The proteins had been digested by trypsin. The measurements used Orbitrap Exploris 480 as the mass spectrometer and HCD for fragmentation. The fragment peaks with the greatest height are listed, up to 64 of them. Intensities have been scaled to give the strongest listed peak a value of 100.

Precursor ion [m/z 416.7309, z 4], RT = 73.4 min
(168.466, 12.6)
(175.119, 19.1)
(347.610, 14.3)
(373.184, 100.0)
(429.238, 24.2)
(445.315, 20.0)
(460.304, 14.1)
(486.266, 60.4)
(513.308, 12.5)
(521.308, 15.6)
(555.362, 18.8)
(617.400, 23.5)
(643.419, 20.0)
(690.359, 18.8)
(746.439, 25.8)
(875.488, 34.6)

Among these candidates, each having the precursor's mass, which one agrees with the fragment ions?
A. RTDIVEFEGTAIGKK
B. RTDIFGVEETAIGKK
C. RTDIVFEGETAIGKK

Select B (RTDIFGVEETAIGKK). A count of matched b and y ions gives 4 for A, 7 for B and 5 for C.

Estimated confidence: 99%
Peak assignments: b3 373.184, y8-H2O²⁺ 429.238, y4 445.315, b4 486.266, y6 617.400, b6 690.359, y7 746.439, y8 875.488